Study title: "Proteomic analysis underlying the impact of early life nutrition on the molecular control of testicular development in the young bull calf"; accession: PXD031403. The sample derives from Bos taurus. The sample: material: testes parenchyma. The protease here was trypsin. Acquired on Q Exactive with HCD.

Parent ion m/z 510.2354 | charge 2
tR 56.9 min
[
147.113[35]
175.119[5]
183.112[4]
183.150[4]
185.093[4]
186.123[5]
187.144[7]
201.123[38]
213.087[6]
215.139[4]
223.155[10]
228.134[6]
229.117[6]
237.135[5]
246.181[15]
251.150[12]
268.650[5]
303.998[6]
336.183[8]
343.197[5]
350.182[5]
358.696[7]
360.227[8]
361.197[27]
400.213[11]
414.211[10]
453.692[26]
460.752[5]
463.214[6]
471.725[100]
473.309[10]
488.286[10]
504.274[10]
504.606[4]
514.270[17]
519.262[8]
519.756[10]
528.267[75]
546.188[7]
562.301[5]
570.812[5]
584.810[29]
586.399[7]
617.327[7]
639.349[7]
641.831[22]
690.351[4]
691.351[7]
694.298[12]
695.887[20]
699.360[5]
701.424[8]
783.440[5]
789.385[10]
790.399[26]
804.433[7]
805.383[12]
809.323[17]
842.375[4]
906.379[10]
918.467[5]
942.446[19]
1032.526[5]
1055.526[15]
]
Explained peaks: y1 +R = 175.119; y2 +W = 361.197; y5 +SMD = 694.298; y6 +D = 809.323; y7 +P = 906.379; y7 2+ = 453.692; a2 = 183.150
Putative peptide: LPDSMDWR
Estimated confidence: 90%
Modifications: none | Elemental formula: C44H66N12O14S | Matched intensity: 12%
Looks chimeric with: HLREYQDLLNVK, 3+, precursor 509.95. Ions: y1 = 147.113; y2 = 246.181; b2 = 251.150; y3 = 360.227; y4 = 473.309; b5 = 699.360; b7 = 942.446; b8 = 1055.526